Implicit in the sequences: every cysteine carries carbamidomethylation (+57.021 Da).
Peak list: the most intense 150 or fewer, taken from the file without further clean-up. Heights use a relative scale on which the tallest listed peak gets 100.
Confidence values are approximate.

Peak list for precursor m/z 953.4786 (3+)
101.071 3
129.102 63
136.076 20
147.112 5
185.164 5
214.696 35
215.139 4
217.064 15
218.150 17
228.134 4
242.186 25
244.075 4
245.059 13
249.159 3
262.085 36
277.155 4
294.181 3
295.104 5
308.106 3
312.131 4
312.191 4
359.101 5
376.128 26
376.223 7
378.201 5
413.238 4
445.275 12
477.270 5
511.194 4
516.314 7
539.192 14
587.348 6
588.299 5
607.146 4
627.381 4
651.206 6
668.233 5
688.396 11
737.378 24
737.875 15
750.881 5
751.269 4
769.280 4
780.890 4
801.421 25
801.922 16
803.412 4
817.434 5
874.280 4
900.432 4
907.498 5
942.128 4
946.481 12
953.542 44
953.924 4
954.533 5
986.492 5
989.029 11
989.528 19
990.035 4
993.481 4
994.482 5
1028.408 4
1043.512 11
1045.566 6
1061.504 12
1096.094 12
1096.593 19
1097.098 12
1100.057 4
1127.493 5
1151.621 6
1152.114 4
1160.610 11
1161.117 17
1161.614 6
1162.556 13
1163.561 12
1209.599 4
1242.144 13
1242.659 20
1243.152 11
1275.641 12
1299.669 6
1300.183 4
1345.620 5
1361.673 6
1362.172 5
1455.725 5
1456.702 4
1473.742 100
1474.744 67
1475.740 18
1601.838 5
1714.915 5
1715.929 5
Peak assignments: 147.11 is y1 +K; 218.15 is y2 +A; 445.28 is y4 +NI; 516.31 is y5 +A; 587.35 is y6 +A; 294.18 is y6^2+; 688.40 is y7 +T; 817.43 is y8 +E; 946.48 is y9 +E; 1061.50 is y10 +D; 1162.56 is y11 +T; 1275.64 is y12 +L; 1473.74 is y14 +PT; 737.38 is y14^2+; 1601.84 is y15 +K; 801.42 is y15^2+; 1714.92 is y16 +L; 907.50 is y17^2+ +V; 989.03 is y18^2+ +Y; 1045.57 is y19^2+ +L; 1096.09 is y20^2+ +T; 1160.61 is y21^2+ +E; 1242.14 is y22^2+ +Y; 262.09 is b2 +M[+15.9949]N; 376.13 is b3 +N; 539.19 is b4 +Y; 668.23 is b5 +E; 769.28 is b6 +T; 129.10 is y1-H2O; 1455.73 is y14-H2O; 1456.70 is y14-NH3; 1151.62 is y21-H2O^2+; 244.08 is b2-H2O; 245.06 is b2-NH3; 312.13 is b3-CH4SO; 359.10 is b3-NH3; 651.21 is b5-NH3; 751.27 is b6-H2O; 1028.41 is b8-NH3; 511.19 is a4; 215.14 is internal TL; 228.13 is internal NI; 242.19 is internal LK; 249.16 is internal LY-CO; 277.16 is internal LY; 312.19 is internal PTL; 376.22 is internal LYV; 378.20 is internal TLY; 413.24 is internal PTLT; 477.27 is internal TLYV; 136.08 is imm. Y; 737.88 is y14^2+ isotope; 801.92 is y15^2+ isotope; 989.53 is y18^2+ isotope; 990.04 is y18^2+ 2nd isotope; 1096.59 is y20^2+ isotope; 1097.10 is y20^2+ 2nd isotope; 1152.11 is y21-H2O^2+ isotope; 1161.12 is y21^2+ isotope; 1161.61 is y21^2+ 2nd isotope; 1163.56 is y11 isotope; 1474.74 is y14 isotope; 1475.74 is y14 2nd isotope; 1715.93 is y16 isotope
Peptide matches:
#1 M[+15.9949]NNYETLYVLKPTLTDEETAANIAK (prob. 99%)
Calculated monoisotopic mass: 2857.4055 Da
Error: +2.9 ppm
Matched intensity: 77%
Cleavages seen: 21 of 24
Measured neutral mass: 2857.414 Da

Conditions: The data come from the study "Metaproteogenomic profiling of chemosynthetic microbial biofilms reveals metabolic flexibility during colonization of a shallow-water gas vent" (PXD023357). Sample details: organism: microbial mat metagenome (Epsilon- and Gammaproteobacteria); material: filamentous microbial biofilm; setting: shallow-water marine gas vent, about 3 m depth; extract: total protein, Laemmli buffer and urea, in-gel trypsin digest; method: label-free nanoLC-MS/MS, C18, Q Exactive HF, data-dependent acquisition. The protein sample was treated with trypsin for digestion.